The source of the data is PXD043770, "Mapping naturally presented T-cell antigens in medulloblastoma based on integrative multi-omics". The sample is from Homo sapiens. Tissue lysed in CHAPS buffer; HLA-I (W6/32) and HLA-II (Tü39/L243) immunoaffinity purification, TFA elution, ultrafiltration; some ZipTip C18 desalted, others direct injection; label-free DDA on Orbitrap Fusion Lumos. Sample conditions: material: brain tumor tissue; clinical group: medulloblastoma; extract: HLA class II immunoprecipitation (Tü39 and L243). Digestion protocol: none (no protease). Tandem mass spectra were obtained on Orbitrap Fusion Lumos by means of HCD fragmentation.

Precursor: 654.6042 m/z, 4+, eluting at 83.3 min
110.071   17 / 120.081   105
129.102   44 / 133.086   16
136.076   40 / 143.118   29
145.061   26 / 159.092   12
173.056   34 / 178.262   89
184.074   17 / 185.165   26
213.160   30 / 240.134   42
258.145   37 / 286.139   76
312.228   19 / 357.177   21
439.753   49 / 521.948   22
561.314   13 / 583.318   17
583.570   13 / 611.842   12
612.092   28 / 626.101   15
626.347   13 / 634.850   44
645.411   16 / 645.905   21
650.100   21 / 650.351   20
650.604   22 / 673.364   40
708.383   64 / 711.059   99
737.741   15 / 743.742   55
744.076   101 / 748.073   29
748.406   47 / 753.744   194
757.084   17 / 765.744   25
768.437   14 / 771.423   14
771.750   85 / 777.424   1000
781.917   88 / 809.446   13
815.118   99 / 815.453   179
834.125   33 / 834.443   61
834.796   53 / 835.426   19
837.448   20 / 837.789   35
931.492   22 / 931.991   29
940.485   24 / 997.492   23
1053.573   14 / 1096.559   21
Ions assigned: Imm-F 120.081, a2 145.061, Imm-W 159.092, b2 173.056, a3 258.145, b3 286.139, b4 357.177, y6++ 439.753, y8++ 561.314, y18++++ 583.318, y18++++ iso1 583.570, y9++ 634.850, parent-H2O++++ 650.100, parent-NH3++++ 650.351, parent-NH3++++ iso1 650.604, y15+++ 673.364, y10++ 708.383, y16+++ 711.059, y17+++ 753.744, y18+++ 777.424, y11++ 781.917, y19+++ 815.118, y19+++ iso1 815.453, y20+++ 834.125, y14++ 931.492, y14++ iso1 931.991, b9 940.485, b10 1053.573
Shortlist:
  DGIAQIRGEIFFFKDRFIWRT: 99%
Calculated mass: 2614.3809 Da | Precursor error: +2.6 ppm | Explained intensity: 68% | Cleavages seen: 13 of 20 | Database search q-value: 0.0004 | Species: Homo sapiens | Order taken from the database: G8-E9, K14-D15, R16-T21